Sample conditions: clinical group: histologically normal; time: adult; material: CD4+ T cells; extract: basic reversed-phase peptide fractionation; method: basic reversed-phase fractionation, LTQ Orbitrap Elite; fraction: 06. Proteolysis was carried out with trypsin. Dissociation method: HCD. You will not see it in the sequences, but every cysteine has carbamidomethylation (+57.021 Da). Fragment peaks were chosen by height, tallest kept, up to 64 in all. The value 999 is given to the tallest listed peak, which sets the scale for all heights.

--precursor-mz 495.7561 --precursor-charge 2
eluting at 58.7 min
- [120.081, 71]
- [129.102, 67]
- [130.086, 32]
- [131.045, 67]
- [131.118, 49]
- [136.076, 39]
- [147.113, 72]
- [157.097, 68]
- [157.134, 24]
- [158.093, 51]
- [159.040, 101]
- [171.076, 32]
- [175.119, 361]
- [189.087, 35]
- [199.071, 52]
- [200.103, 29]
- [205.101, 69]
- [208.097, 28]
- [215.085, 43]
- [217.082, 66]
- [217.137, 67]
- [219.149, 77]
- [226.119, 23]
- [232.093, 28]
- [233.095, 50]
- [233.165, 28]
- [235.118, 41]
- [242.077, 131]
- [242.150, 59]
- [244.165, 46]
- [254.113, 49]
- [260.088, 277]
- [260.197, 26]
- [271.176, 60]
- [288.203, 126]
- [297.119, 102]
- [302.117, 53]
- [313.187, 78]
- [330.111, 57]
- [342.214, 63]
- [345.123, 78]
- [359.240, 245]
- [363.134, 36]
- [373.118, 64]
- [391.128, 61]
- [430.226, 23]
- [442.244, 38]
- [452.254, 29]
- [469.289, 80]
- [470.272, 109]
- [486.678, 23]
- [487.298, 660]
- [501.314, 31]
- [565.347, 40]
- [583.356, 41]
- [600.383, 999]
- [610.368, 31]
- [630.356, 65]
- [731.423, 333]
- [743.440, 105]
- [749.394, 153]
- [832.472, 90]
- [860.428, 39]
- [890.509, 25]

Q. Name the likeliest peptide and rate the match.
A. [+43.0058]-DTMLQALR (confident, 99%)

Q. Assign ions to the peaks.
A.
131.045: a1
158.093: y1-NH3
159.040: b1
175.119: y1
200.103: internal QA
205.101: internal TM-CO
215.085: internal TM-H2O
232.093: a2
233.095: internal TM
242.077: b2-H2O
242.150: internal LQ
260.088: b2
271.176: y2-NH3
288.203: y2
313.187: internal LQA
342.214: y3-NH3
359.240: y3
363.134: a3
373.118: b3-H2O
391.128: b3
469.289: y4-H2O
470.272: y4-NH3
487.298: y4
583.356: y5-NH3
600.383: y5
731.423: y6
832.472: y7

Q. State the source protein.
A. Stalled ribosome sensor GCN1 (GCN1, Q92616), residues 2402 to 2409.

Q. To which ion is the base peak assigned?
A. m/z 600.383: y5, the last 5 residues (LQALR), charge 1+.

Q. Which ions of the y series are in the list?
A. y1, y2, y3, y4, y5, y6 and y7.